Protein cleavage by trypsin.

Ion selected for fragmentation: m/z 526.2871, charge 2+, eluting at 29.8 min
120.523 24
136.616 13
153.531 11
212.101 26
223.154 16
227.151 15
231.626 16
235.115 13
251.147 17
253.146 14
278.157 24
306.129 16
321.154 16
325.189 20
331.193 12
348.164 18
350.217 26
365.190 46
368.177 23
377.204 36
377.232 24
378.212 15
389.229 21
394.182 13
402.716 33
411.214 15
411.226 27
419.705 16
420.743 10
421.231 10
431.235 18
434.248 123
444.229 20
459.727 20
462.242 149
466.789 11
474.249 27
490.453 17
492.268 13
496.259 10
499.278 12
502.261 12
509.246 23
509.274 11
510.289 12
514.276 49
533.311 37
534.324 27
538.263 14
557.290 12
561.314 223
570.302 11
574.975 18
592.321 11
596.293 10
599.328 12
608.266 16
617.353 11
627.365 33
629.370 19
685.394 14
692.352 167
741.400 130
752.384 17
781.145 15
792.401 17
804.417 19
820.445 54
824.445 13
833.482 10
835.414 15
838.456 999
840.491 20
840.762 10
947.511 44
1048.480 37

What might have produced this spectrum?
1. NVPNLHVMK: 98%

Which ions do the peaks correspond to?
212.101 [int. PN], 223.154 [int. LH-CO], 251.147 [int. LH], 278.157 [y2], 350.217 [int. LHV], 365.190 [int. NLH], 411.226 [y7-NH3++], 444.229 [b8-H2O++], 462.242 [int. PNLH], 514.276 [y4], 561.314 [int. PNLHV], 627.365 [y5], 692.352 [int. PNLHVM], 741.400 [y6], 838.456 [y7]

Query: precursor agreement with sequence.
The computed m/z is 526.2895; the error is therefore -4.5 ppm.

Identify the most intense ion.
m/z: 838.456 | Ion: y7 | Description: the last 7 residues (PNLHVMK), charge 1+